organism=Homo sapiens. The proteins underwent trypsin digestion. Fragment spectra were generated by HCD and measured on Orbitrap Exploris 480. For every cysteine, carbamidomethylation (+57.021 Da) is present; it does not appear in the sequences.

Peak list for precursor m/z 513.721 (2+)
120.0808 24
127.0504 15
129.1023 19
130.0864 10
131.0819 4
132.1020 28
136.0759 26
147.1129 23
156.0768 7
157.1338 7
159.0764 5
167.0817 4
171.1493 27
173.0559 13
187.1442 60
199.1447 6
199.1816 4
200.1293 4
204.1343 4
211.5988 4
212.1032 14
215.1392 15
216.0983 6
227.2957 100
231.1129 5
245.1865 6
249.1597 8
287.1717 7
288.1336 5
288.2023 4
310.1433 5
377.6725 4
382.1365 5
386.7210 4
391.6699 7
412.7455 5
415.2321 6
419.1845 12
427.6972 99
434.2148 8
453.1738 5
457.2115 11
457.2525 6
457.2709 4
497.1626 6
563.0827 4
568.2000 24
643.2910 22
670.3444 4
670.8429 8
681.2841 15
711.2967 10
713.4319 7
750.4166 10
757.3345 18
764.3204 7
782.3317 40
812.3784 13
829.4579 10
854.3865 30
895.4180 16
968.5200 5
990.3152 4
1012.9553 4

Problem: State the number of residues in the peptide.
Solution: A total of 8 residues.

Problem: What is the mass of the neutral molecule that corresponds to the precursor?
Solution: 1025.427 Da, which is the difference m/z − 1.00728 multiplied by 2.

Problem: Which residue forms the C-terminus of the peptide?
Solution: Lysine, written K.

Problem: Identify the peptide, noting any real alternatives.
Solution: GDPNWFM[Dioxidation]K - highly likely

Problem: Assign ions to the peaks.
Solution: 147.1129 (y1), 310.1433 (y2), 457.2115 (y3), 643.2910 (y4), 757.3345 (y5), 854.3865 (y6), 427.6972 (y6++), 173.0559 (b2), 129.1023 (y1-H2O), 130.0864 (y1-NH3), 419.1845 (y6-NH3++), 120.0808 (imm(F))

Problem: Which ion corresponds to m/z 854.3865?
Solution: At m/z 854.3865 the ion is y6, which denotes the last 6 residues (PNWFMK), charge 1+.

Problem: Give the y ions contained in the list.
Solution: y1, y2, y3, y4, y5 and y6.

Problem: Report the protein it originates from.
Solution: Transgelin (TAGLN, Q01995), residues 147 to 154.

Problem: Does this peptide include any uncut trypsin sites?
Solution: Zero missed sites.